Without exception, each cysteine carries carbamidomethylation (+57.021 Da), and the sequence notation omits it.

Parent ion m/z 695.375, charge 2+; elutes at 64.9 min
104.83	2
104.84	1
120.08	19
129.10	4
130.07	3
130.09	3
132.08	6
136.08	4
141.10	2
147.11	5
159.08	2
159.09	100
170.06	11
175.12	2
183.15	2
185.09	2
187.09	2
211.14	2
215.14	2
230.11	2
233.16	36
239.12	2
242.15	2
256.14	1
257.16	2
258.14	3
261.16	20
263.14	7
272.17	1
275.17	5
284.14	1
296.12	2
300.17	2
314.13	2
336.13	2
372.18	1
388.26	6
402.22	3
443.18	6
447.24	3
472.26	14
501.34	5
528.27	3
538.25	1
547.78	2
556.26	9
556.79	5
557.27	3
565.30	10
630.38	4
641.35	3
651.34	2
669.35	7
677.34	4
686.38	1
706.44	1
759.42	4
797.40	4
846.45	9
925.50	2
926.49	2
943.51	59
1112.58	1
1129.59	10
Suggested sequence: FLWPSEELLQK
Reliability: confident, 99%
Other contenders: -
Mods: none; Formula: C67H100N14O18; Monoisotopic mass: 1388.7340 Da; Bonds covered: 9 of 10; Source protein: Nucleoside diphosphate kinase (PSYICH_LOCUS7384, A0A9P0CVI2); Protein positions: 99-109; Taxon: Psylliodes chrysocephalus
Peak labels:
120.08  imm(F)
129.10  y1-18
130.09  y1-17
147.11  y1
159.09  imm(W)
185.09  internal-PS
233.16  a2
242.15  internal-LQ
256.14  internal-WP-28
257.16  y2-18
258.14  y2-17
261.16  b2
272.17  internal-LW-28
275.17  y2
284.14  internal-WP
300.17  internal-LW
372.18  internal-EEL
388.26  y3
443.18  internal-PSEE
447.24  b3
472.26  y8^2
501.34  y4
556.26  internal-PSEEL
556.79  y9-17^2
565.30  y9^2
630.38  y5
669.35  internal-PSEELL
686.38  prec-18^2
759.42  y6
846.45  y7
925.50  y8-18
926.49  y8-17
943.51  y8
1129.59  y9

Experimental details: Origin (species): Psylliodes chrysocephalus. Sample conditions: material: whole body, adult females (pool of 4). Enzyme: trypsin. Tandem mass spectra were obtained on Q Exactive by means of HCD fragmentation.